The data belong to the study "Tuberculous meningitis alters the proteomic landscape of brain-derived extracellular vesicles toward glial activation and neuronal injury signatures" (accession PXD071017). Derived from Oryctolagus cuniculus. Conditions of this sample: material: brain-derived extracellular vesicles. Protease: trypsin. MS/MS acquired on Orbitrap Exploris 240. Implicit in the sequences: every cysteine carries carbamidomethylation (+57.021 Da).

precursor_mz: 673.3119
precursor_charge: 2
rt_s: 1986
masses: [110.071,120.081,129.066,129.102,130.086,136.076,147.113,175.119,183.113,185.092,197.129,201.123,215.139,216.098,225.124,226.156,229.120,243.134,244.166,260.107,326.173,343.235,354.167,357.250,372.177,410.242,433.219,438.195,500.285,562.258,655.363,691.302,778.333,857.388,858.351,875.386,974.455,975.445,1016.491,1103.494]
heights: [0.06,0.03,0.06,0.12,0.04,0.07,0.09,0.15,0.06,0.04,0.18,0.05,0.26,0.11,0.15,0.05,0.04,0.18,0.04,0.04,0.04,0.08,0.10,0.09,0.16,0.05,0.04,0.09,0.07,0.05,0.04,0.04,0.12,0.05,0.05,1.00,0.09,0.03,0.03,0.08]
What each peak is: 175.12 y1+, 433.22 y4+, 562.26 y5+, 691.30 y6+, 778.33 y7+, 875.39 y8+, 438.20 y8++, 974.46 y9+, 1103.49 y10+, 243.13 b2+, 372.18 b3+, 858.35 y8-NH3+, 225.12 b2-H2O+, 354.17 b3-H2O+, 215.14 a2+, 185.09 int PS, 197.13 int VP, 201.12 int EV-CO, 229.12 int EV, 326.17 int EVP
First choice: ELEVPSEENSGR, probability 99%
PTMs: none
Mass error: -4.8 ppm
Matched intensity: 71%
Bond coverage: 8 of 11
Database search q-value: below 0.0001
Protein: Brevican (BCAN, G1U8W5)
Protein's organism: Oryctolagus cuniculus